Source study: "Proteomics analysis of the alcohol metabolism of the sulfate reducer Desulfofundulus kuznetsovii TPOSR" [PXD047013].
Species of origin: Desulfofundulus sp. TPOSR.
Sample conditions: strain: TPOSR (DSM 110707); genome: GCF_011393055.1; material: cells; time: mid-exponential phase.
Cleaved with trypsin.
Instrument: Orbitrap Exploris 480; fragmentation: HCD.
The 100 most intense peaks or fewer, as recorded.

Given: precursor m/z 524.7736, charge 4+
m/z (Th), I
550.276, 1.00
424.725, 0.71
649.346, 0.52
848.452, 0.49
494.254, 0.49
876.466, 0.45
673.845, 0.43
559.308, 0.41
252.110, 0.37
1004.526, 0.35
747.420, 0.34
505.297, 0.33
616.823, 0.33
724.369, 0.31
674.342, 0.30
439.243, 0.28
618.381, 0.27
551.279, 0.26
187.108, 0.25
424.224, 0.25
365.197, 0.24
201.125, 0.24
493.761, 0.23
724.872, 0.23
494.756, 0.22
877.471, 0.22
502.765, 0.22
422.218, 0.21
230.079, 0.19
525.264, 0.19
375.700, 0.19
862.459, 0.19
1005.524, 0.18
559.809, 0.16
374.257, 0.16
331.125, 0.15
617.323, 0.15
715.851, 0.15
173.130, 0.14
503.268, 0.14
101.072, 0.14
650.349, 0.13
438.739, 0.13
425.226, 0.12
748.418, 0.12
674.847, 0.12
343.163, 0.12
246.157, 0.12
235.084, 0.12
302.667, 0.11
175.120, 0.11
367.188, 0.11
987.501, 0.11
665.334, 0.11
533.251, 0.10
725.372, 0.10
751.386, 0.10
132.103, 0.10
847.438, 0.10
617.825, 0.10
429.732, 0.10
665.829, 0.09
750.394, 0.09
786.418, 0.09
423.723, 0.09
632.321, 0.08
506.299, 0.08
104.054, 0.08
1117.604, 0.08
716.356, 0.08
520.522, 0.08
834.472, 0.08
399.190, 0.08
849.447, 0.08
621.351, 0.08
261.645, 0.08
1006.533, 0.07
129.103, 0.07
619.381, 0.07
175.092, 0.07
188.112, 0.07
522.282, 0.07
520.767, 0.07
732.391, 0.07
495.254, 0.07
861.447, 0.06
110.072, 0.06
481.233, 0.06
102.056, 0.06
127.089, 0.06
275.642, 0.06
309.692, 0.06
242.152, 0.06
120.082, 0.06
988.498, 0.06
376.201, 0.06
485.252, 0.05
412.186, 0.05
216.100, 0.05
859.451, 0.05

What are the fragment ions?
175.120	y1 +R
246.157	y2 +A
374.257	y3 +K
505.297	y4 +M
618.381	y5 +I
309.692	y5++
747.420	y6 +E
876.466	y7 +E
438.739	y7++
1004.526	y8 +Q
502.765	y8++
1117.604	y9 +L
559.308	y9++
616.823	y10++ +D
673.845	y11++ +N
724.369	y12++ +T
252.110	b2 +NH
365.197	b3 +L
422.218	b4 +G
550.276	b5 +Q
275.642	b5++
649.346	b6 +V
750.394	b7 +T
375.700	b7++
429.732	y7-H2O++
987.501	y8-NH3
493.761	y8-H2O++
494.254	y8-NH3++
665.334	y11-NH3++
715.851	y12-NH3++
235.084	b2-NH3
533.251	b5-NH3
632.321	b6-NH3
732.391	b7-H2O
367.188	b7-NH3++
423.723	b8-H2O++
481.233	b9-H2O++
522.282	a5
621.351	a6
520.522	prec-NH3++++
173.130	int. VT-CO
201.125	int. VT
216.100	int. TN
230.079	int. ND
242.152	int. LQ
331.125	int. TND
343.163	int. NDL
101.072	Q immonium
102.056	E immonium
104.054	M immonium
110.072	H immonium
376.201	b7++ isotope
494.756	y8-NH3++ isotope
495.254	y8-NH3++ 2nd isotope
503.268	y8++ isotope
506.299	y4 isotope
551.279	b5 isotope
559.809	y9++ isotope
617.323	y10++ isotope
617.825	y10++ 2nd isotope
619.381	y5 isotope
650.349	b6 isotope
674.342	y11++ isotope
674.847	y11++ 2nd isotope
716.356	y12-NH3++ isotope
724.872	y12++ isotope
725.372	y12++ 2nd isotope
748.418	y6 isotope
877.471	y7 isotope
988.498	y8-NH3 isotope
1005.524	y8 isotope
1006.533	y8 2nd isotope

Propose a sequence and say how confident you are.
- NHLGQVTNDLQEEIMKAR: 99%

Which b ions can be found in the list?
b2, b3, b4, b5, b6 and b7.